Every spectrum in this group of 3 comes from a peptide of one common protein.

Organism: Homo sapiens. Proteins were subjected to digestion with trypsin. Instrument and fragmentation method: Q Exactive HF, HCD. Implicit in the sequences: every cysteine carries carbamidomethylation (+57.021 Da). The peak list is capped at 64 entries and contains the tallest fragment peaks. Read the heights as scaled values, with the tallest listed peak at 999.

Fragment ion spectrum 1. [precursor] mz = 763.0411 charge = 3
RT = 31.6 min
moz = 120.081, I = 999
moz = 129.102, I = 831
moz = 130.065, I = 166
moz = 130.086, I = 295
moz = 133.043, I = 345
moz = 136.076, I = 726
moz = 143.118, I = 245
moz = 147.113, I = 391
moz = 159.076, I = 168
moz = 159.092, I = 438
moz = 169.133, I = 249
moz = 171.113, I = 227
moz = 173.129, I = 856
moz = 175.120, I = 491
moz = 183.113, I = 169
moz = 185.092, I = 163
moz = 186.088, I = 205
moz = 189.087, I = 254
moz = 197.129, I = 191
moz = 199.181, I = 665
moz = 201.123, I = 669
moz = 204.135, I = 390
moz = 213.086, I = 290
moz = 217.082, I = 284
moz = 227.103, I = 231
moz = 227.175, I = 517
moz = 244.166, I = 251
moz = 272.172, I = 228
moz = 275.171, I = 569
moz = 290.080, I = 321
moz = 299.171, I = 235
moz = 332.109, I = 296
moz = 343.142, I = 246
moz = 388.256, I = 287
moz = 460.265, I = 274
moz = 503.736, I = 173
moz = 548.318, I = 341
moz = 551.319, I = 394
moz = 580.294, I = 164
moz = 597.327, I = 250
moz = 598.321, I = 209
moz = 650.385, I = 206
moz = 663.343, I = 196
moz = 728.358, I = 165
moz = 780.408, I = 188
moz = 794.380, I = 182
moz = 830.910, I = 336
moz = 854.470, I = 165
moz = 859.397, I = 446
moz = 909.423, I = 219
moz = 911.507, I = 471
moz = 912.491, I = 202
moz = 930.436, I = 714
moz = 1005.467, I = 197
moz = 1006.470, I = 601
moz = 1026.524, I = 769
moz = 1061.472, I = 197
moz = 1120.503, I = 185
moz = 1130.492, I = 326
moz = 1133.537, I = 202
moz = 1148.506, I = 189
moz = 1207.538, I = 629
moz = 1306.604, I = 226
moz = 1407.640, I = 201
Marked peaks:
y1 +K	147.113
y2 +G	204.135
y3 +A	275.171
y4 +I	388.256
y5 +Y	551.319
y6 +V	650.385
y8 +GF	854.470
y9 +G	911.507
y10 +D	1026.524
b8	859.397
b9 +A	930.436
b10 +M	1061.472
b11 +S	1148.506
y1-H2O	129.102
y1-NH3	130.086
b11-H2O	1130.492
imm(F)	120.081
imm(Y)	136.076
ID: KIMNGEADAMSLDGGFVYIAGK
Estimated probability: 0.99

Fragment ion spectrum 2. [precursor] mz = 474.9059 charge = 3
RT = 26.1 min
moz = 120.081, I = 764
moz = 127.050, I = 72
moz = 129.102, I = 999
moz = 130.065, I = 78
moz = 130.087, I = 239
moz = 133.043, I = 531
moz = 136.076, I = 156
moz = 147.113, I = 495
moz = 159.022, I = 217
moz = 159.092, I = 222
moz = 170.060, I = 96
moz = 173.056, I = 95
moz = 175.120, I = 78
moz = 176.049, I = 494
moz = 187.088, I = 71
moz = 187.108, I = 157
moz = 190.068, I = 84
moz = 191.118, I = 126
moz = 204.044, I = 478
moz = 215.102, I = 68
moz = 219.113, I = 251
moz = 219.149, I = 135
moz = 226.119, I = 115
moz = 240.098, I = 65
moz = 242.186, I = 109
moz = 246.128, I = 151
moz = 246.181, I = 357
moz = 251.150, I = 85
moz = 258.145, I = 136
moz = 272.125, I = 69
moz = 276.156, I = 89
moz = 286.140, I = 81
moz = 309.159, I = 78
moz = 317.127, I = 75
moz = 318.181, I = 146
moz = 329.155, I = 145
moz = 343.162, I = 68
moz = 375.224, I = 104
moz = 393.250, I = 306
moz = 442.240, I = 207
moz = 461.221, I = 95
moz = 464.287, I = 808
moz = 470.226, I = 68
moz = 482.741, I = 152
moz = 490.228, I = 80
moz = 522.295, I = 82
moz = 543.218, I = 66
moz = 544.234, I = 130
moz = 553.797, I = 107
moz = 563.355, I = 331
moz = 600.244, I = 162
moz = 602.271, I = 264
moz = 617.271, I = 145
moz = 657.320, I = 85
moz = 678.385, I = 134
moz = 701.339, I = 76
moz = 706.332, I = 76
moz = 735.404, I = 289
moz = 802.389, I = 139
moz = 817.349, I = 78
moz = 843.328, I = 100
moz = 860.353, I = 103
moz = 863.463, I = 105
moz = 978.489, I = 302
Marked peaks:
y1 +K	147.113
y2 +V	246.181
y3 +F	393.250
y4 +A	464.287
y5 +V	563.355
y6 +D	678.385
y7 +G	735.404
y9 +GA	863.463
y10 +D	978.489
y11²⁺ +K	553.797
b1 +(carb)-C	204.044
b2 +L	317.127
b5 +KDG	617.271
b8 +AGD	860.353
y1-H2O	129.102
y1-NH3	130.087
b5-NH3	600.244
b8-NH3	843.328
a1	176.049
int. DG	173.056
int. DV-CO	187.108
int. AF-CO	191.118
int. DV	215.102
int. AF	219.113
int. LK	242.186
int. GDV	272.125
int. DVA	286.140
int. VAF	318.181
int. AGDV	343.162
imm(F)	120.081
imm(C(cam))	133.043
ID: (carb)-CLKDGAGDVAFVK
Estimated probability: 0.90

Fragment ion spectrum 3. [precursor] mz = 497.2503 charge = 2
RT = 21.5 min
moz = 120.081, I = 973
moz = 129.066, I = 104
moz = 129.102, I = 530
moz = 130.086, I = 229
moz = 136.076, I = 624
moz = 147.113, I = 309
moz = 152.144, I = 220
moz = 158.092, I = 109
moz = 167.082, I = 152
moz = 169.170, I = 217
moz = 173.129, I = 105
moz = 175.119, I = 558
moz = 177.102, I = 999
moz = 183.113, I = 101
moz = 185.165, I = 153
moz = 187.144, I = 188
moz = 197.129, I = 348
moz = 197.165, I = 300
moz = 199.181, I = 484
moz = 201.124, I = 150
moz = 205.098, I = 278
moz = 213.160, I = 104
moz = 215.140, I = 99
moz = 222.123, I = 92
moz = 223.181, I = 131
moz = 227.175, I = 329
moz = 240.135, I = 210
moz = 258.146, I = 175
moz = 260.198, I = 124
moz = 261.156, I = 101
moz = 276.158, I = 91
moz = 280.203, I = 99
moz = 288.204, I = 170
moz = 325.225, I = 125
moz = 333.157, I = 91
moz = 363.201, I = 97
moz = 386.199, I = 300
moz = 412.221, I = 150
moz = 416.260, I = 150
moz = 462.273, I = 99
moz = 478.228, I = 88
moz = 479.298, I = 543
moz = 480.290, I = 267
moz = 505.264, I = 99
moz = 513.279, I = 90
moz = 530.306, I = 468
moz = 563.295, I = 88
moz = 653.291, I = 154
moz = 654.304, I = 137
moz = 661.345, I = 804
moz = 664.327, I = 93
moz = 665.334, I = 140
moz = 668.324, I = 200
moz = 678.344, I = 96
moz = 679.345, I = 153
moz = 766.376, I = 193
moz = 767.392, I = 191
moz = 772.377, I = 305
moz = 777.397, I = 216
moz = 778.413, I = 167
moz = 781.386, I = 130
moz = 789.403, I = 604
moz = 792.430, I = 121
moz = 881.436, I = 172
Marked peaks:
y1 +R	175.119
y2 +L	288.204
y3 +Q	416.260
y4 +N	530.306
y5 +M	661.345
y6 +Q	789.403
b2 +GF	205.098
b3 +Q	333.157
y1-NH3	158.092
y4-NH3	513.279
y6-NH3	772.377
a2	177.102
imm(F)	120.081
ID: GFQMNQLR
Estimated probability: 0.99

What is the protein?
Serotransferrin (TF, P02787).

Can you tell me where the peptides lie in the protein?
GFQMNQLR (125-132), CLKDGAGDVAFVK (213-225), KIMNGEADAMSLDGGFVYIAGK (399-420).

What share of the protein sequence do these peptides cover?
43 of 698 residues (6%).